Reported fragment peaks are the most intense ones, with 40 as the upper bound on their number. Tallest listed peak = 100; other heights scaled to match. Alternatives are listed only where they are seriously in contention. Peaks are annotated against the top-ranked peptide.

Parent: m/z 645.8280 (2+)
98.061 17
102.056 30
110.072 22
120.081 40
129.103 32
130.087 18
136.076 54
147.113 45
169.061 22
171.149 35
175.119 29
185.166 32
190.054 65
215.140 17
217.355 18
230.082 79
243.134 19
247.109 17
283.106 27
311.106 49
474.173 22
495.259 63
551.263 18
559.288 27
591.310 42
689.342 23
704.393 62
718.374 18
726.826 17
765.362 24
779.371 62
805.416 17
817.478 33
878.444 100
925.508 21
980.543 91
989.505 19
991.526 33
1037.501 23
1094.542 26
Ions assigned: 175.119 (y1) | 591.310 (y5) | 704.393 (y6) | 817.478 (y7) | 980.543 (y8) | 311.106 (b2) | 474.173 (b3) | 247.109 (b2-CH4SO) | 102.056 (imm. E) | 136.076 (imm. Y)
Plausible peptides:
#1 YM[Oxidation]YLISLSER (prob. 90%)
Theoretical neutral mass: 1289.6326 Da; Matched intensity: 31%; Residues whose order the peaks leave open: Y1-M2, S6-E9

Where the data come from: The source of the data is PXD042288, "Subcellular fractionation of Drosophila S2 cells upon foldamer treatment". The specimen is from Drosophila melanogaster. Experimental condition: material: cultured cells; medium: Schneider's Drosophila medium; time: 48 h. Protease: trypsin. Instrument: Q Exactive HF (fragmentation by HCD).